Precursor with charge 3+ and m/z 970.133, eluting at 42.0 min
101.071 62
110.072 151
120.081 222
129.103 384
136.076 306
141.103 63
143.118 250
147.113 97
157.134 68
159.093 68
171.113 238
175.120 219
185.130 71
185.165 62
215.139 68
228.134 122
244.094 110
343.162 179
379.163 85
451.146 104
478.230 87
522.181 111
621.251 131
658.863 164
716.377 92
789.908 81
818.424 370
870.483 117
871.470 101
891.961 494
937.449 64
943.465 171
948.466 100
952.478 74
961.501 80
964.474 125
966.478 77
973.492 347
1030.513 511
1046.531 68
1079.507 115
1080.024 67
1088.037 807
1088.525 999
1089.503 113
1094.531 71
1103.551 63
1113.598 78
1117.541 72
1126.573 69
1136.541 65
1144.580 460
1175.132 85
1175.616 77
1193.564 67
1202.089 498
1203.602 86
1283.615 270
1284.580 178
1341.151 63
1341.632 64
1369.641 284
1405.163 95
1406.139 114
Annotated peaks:
175.120 y_1
658.863 y_11++
716.377 y_12++
789.908 y_13++
818.424 y_14++
891.961 y_15++
973.492 y_16++
1030.513 y_17++
1088.037 y_18++
1144.580 y_19++
1202.089 y_20++
1283.615 y_21++
1369.641 y_23++
1405.163 y_24++
171.113 b_2
228.134 b_3
343.162 b_4
621.251 b_6
964.474 y_16-H2O++
1079.507 y_18-NH3++
1193.564 y_20-NH3++
143.118 a_2
215.139 internal TI
244.094 internal AGD
451.146 internal GDYD
120.081 imm(F)
136.076 imm(Y)
Suggested sequence: VAGDYDIDNYFGFDETITGRELIER
Reliability: secure
Modified residues: none; Theoretical neutral mass: 2907.3563 Da; Share of listed intensity explained: 60%; Bonds covered: 15 of 24; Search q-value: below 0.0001; Organism: Nitratidesulfovibrio vulgaris; Neutral mass: 2907.377 Da

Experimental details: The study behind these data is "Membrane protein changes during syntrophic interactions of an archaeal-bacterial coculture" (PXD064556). The study covers Nitratidesulfovibrio vulgaris str. Hildenborough and Methanococcus maripaludis S2. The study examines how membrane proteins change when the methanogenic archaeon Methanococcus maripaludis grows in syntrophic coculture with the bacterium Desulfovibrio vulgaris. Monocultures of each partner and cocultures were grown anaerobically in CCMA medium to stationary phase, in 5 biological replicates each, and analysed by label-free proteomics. Experimental condition: material: whole cells; medium: CCMA medium, anaerobic, 37 °C; time: stationary phase. Proteins were cut into peptides with trypsin. The instrument was Orbitrap Exploris 480, and the fragmentation method was HCD.